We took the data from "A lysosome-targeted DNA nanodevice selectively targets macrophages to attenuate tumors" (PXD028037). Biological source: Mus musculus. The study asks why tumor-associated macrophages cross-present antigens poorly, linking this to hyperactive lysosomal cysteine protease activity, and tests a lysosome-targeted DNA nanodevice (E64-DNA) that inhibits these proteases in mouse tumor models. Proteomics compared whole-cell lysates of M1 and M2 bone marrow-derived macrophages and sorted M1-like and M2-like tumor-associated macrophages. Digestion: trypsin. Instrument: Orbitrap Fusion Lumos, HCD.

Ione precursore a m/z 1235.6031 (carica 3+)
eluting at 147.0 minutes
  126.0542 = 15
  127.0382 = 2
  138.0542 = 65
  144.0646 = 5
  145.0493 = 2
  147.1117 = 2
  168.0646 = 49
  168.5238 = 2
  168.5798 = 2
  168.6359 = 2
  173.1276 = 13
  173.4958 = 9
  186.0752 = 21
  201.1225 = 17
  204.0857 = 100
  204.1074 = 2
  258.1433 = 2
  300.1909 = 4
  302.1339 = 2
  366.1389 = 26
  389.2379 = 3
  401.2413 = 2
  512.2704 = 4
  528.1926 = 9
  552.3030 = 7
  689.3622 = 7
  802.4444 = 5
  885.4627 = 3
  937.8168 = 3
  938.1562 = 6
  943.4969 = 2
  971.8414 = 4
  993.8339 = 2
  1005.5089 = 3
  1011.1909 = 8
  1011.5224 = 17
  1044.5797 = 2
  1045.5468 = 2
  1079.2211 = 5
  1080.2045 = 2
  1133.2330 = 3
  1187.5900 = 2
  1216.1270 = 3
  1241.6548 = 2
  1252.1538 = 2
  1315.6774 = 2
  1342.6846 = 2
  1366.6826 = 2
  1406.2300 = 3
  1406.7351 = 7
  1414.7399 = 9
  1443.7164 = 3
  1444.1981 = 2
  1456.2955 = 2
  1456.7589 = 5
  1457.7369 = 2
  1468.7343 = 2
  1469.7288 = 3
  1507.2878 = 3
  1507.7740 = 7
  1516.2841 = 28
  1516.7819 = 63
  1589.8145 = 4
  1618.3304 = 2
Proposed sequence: TVVTEAGNLLKDNATQEEILHYLEK carrying about 876 Da of N-glycan of unsettled composition
Match probability: 0.90
Labelled peaks: 138.0542 [HexNAc fragment], 144.0646 [HexNAc fragment], 147.1117 [y1], 168.0646 [HexNAc-2H2O], 173.1276 [a2], 186.0752 [HexNAc-H2O], 201.1225 [b2], 204.0857 [HexNAc], 258.1433 [y2-H2O], 300.1909 [b3], 302.1339 [internal-TEA], 366.1389 [HexHexNAc], 389.2379 [y3], 401.2413 [b4], 512.2704 [b5-H2O], 528.1926 [Hex2HexNAc], 552.3030 [y4], 689.3622 [y5], 802.4444 [y6], 885.4627 [b9], 943.4969 [Y0³⁺], 1005.5089 [b19-NH3²⁺], 1011.1909 [Y1³⁺], 1011.5224 [Y1³⁺ 13C], 1044.5797 [y8], 1241.6548 [b12], 1414.7399 [Y0²⁺], 1516.2841 [Y1²⁺], 1516.7819 [Y1²⁺ 13C]